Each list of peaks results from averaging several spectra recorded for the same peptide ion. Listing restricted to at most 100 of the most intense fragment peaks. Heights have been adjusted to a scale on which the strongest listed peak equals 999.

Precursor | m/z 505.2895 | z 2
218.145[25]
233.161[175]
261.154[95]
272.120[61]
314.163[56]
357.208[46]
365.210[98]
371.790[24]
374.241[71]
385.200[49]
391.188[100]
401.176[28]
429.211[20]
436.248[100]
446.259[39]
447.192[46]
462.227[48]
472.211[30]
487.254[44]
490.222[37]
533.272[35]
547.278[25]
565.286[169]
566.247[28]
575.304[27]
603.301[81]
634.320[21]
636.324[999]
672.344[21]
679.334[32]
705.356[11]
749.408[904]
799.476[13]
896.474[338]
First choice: LFIAEAFAK (confidence 99%)
Calculated monoisotopic mass: 1008.5644 Da; Bond coverage: 7 of 8
Peak identities:
- y2, 218.15
- a2, 233.16
- b2, 261.15
- int AEA, 272.12
- int IAE, 314.16
- y3, 365.21
- b3, 374.24
- int IAEA, 385.20
- y4, 436.25
- y5-H2O, 547.28
- y5, 565.29
- y6, 636.32
- y7, 749.41
- y8, 896.47

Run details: Sample organism: Zea mays. For these spectra the fragmentation method was CID.